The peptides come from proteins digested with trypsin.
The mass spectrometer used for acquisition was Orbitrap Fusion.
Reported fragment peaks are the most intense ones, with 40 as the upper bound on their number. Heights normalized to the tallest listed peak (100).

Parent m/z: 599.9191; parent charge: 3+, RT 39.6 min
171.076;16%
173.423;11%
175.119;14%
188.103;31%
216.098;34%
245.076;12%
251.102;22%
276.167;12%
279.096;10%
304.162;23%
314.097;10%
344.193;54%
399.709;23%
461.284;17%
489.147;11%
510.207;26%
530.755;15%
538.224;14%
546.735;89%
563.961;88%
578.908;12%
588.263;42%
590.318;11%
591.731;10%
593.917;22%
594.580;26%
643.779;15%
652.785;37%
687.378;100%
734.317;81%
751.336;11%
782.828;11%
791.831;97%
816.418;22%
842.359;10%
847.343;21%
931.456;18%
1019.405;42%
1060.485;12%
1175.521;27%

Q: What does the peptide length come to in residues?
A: The peptide has 15 residues.

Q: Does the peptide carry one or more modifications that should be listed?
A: No modification to report.

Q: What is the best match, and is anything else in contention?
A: {"NTDYEDEDEPEGKTR": 0.99}

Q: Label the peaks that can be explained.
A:
| m/z | ion |
|---|---|
| 175.119 | y1 +R |
| 276.167 | y2 +T |
| 461.284 | y4 +GK |
| 590.318 | y5 +E |
| 687.378 | y6 +P |
| 344.193 | y6^2 |
| 816.418 | y7 +E |
| 931.456 | y8 +D |
| 1060.485 | y9 +E |
| 530.755 | y9^2 |
| 1175.521 | y10 +D |
| 588.263 | y10^2 |
| 652.785 | y11^2 +E |
| 734.317 | y12^2 +Y |
| 791.831 | y13^2 +D |
| 842.359 | y14^2 +T |
| 216.098 | b2 +NT |
| 399.709 | y7-18^2 |
| 643.779 | y11-18^2 |
| 782.828 | y13-18^2 |
| 314.097 | b3-17 |
| 188.103 | a2 |
| 593.917 | precursor-18^3 |
| 245.076 | ED internal |
| 251.102 | DY-28 internal |
| 279.096 | DY internal |
| 489.147 | EDED internal |

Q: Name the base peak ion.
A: The identity of the m/z 687.378 peak is y6: the last 6 residues (PEGKTR), charge 1+.

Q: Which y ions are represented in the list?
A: y1, y2, y4, y5, y6, y7, y8, y9, y10, y11, y12, y13 and y14.

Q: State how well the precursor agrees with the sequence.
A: Expected m/z 599.9185; deviation +1.0 ppm.